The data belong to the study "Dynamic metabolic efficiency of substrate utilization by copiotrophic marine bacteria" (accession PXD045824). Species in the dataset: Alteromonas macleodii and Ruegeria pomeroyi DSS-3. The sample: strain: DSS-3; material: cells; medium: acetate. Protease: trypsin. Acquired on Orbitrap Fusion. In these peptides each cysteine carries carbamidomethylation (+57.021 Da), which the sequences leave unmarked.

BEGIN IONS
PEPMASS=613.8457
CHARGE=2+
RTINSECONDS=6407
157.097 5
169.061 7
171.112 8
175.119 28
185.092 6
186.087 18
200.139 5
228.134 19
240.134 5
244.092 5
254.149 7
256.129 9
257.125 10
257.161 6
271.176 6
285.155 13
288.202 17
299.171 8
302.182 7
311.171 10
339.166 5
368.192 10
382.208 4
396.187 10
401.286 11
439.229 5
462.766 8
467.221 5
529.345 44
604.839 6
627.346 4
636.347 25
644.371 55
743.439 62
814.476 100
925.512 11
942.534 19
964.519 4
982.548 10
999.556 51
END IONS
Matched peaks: y7 (814.476); y6 (743.439); y5 (644.371); y9 (999.556); y4 (529.345); y1 (175.119); b3 (228.134); y8 (942.534); internal GQ (186.087); y2 (288.202); b4 (285.155); y8-17 (925.512); y3 (401.286); b5-17 (396.187); internal GQA (257.125); internal GL (171.112); internal LGQ (299.171); y8-18^2 (462.766); y2-17 (271.176); a4 (257.161); p-18^2 (604.839); internal DQ (244.092); b6-17 (467.221); a3 (200.139); y5-17 (627.346)
Peptide call: GGLGQAVDQLLR - 99%
Mods: none; Molecular formula: C52H91N17O17; Mass error: -0.8 ppm; Intensity explained: 81%; Protein's organism: Ruegeria pomeroyi; Observed mass: 1225.677 Da